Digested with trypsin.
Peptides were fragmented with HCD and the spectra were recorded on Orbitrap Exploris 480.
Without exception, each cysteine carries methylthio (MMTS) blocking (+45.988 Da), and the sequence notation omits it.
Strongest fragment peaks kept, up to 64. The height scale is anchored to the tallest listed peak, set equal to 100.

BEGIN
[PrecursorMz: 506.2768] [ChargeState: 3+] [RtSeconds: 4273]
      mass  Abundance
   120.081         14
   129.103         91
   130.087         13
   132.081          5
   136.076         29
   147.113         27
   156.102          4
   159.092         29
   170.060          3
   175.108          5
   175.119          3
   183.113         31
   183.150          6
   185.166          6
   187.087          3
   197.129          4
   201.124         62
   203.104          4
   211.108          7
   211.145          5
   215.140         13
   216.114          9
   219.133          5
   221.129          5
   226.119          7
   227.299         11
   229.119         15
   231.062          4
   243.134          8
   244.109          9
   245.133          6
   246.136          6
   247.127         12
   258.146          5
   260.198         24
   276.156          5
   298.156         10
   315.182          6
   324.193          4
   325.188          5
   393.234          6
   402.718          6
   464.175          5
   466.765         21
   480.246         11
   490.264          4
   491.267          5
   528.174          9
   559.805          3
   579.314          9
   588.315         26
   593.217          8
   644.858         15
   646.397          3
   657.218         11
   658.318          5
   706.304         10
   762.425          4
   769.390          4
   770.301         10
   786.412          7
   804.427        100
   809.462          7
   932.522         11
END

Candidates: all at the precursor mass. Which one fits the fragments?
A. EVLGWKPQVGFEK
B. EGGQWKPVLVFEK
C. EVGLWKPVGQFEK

It's A: EVLGWKPQVGFEK. b and y ions matched in the spectrum: 12 for A, 2 for B and 9 for C.

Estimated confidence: 99%
Fragment assignments:
m/z 804.427: y7
m/z 129.103: y1-H2O
m/z 201.124: a2
m/z 159.092: imm W
m/z 147.113: y1
m/z 588.315: y10^2+
m/z 466.765: y8^2+
m/z 229.119: b2
m/z 644.858: y11^2+
m/z 120.081: imm F
m/z 130.087: y1-NH3
m/z 480.246: y4
m/z 932.522: y8
m/z 244.109: int(GW)
m/z 579.314: y5
m/z 216.114: int(GW-CO)
m/z 226.119: int(PQ)
m/z 786.412: y7-H2O
m/z 211.108: b2-H2O
m/z 402.718: y7^2+
m/z 315.182: int(WK)
m/z 325.188: int(PQV)
m/z 658.318: int(PQVGFE)
m/z 258.146: y2-H2O
m/z 276.156: y2
m/z 324.193: b3-H2O
m/z 559.805: y9^2+